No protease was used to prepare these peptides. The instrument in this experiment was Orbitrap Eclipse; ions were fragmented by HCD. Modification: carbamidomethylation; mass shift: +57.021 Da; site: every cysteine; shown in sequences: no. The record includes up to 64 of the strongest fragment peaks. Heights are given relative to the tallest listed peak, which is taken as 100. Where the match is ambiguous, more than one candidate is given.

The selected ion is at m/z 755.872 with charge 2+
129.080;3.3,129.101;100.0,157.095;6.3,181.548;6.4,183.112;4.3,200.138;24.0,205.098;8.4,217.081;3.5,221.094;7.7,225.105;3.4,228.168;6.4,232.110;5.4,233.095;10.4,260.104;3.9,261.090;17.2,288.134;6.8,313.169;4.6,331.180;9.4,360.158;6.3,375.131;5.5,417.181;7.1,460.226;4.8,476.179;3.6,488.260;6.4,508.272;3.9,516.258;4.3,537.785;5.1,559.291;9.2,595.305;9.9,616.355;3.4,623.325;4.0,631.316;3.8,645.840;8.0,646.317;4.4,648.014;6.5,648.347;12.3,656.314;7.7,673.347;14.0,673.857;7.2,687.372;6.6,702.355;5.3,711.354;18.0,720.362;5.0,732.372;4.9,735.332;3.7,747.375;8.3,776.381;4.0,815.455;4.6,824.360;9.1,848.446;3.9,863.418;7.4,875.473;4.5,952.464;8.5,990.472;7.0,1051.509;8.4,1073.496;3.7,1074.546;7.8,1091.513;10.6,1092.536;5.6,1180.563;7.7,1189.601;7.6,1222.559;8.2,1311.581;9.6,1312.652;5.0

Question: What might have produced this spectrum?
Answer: AKMEVKKCVDTMA - firm, 99%

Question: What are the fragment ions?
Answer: b2-NH3 183.112; b2 200.138; y2 221.094; b3-H2O 313.169; b3 331.180; int(MEV) 360.158; int(CVD) 375.131; b4 460.226; int(CVDT) 476.179; b8^2 488.260; b9^2 537.785; b5 559.291; b10^2 595.305; b11^2 645.840; y11^2 656.314; b6 687.372; b12-H2O^2 702.355; b12^2 711.354; y12^2 720.362; p-NH3^2 747.375; y7 824.360; y8 952.464; y9 1051.509; y10 1180.563; b10 1189.601

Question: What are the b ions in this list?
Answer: b2, b3, b4, b5, b6, b8, b9, b10, b11 and b12.

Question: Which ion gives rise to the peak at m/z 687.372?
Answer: m/z 687.372 represents b6, namely the first 6 residues (AKMEVK), charge 1+.

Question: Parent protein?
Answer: Secretoglobin family 1D member 1 (SCGB1D1, O95968), residues 58 to 70.

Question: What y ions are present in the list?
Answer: y2, y7, y8, y9, y10, y11 and y12.